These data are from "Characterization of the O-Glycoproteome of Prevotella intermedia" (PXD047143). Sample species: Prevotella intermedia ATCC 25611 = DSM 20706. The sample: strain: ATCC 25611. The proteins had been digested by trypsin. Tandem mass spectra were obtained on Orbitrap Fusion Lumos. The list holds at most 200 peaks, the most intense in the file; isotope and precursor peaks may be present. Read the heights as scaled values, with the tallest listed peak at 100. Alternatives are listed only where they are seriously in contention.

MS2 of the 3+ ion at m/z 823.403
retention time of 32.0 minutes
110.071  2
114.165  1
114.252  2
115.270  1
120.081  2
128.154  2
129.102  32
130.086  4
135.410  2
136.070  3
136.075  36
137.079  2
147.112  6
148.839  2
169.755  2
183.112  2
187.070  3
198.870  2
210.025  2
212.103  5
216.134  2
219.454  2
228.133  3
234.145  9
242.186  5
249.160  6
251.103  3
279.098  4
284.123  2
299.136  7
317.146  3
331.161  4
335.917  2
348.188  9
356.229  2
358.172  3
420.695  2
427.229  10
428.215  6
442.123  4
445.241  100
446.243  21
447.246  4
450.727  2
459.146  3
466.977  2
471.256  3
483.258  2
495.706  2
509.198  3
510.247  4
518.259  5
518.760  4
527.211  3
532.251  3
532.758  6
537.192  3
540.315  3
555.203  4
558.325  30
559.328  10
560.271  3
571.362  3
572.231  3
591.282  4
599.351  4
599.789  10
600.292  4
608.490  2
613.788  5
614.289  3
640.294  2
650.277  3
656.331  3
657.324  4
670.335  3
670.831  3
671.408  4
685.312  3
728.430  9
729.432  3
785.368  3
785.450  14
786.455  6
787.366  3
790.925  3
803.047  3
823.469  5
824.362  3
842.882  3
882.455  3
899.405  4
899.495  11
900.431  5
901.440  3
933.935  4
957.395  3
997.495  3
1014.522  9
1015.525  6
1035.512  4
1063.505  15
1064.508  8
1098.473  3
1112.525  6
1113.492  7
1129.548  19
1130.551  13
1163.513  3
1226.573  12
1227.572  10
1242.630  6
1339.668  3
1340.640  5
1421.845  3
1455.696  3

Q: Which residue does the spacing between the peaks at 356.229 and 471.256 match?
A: The distance between the peaks is 115.027, which fits the residue mass of aspartate (D), 115.027.

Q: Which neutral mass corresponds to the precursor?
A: 2467.187 Da, which is the difference m/z − 1.00728 multiplied by 3.

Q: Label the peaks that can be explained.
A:
y4: 445.241
imm Y: 136.075
y1-H2O: 129.102
y5: 558.325
y4 isotope: 446.243
y11: 1129.548
b9: 1063.505
y8: 785.450
y11 isotope: 1130.551
b10: 1226.573
y9: 899.495
b10 isotope: 1227.572
y5 isotope: 559.328
y4-H2O: 427.229
y3: 348.188
y10: 1014.522
y7: 728.430
y2: 234.145
b9 isotope: 1064.508
int. PNS: 299.136
y11-NH3: 1112.525
y8 isotope: 786.455
y4-NH3: 428.215
y10 isotope: 1015.525
y12: 1242.630
y1: 147.112
b10++: 613.788
int. PN: 212.103
b2: 242.186
y1-NH3: 130.086
b5: 599.351
a9: 1035.512
y3-NH3: 331.161
y4 2nd isotope: 447.246
b16++: 899.405
y6: 671.408
int. DY: 279.098
int. DY-CO: 251.103
b4: 471.256
int. GE: 187.070
y10-NH3: 997.495
int. KND: 358.172
b11++ isotope: 670.831
y5-H2O: 540.315
b11++: 670.335
b10++ isotope: 614.289
y7 isotope: 729.432
int. GGI: 228.133
b8++: 450.727
y2-H2O: 216.134
b3: 356.229
imm Y isotope: 137.079

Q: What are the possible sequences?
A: IKNDKGEDYYLDDNGGILPNSK (very high)

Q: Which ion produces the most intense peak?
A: m/z 445.241 is assigned as y4, that is, the last 4 residues (PNSK), charge 1+.